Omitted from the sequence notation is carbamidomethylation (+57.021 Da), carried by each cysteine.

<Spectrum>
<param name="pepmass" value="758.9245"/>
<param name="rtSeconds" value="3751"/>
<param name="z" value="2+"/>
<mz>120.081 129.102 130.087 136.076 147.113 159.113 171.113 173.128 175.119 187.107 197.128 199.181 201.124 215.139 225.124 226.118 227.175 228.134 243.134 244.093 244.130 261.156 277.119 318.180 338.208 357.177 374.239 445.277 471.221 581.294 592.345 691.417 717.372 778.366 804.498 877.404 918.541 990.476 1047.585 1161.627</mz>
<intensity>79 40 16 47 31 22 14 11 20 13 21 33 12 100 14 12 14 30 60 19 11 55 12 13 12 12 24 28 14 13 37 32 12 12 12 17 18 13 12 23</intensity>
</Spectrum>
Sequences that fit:
1) ELLNENIVFAINK [99%]
PTMs: none; Molecular formula: C69H113N17O21; Calculated monoisotopic mass: 1515.8297 Da; Error: +3.1 ppm; Cleavages seen: 11 of 12; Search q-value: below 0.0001; Neutral mass: 1515.834 Da; Order taken from the database: E1-L2
Peaks accounted for: 147.11 (y1); 261.16 (y2); 374.24 (y3); 445.28 (y4); 592.35 (y5); 691.42 (y6); 804.50 (y7); 918.54 (y8); 1047.59 (y9); 1161.63 (y10); 243.13 (b2); 129.10 (y1-H2O); 130.09 (y1-NH3); 244.13 (y2-NH3); 225.12 (b2-H2O); 338.21 (b3-H2O); 581.29 (b5-H2O); 215.14 (a2); 199.18 (internal LL-CO); 227.18 (internal LL); 228.13 (internal LN); 244.09 (internal NE); 318.18 (internal VFA); 357.18 (internal LNE); 471.22 (internal LNEN); 120.08 (immonium F)

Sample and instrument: Enzyme: trypsin. The fragments were produced by HCD.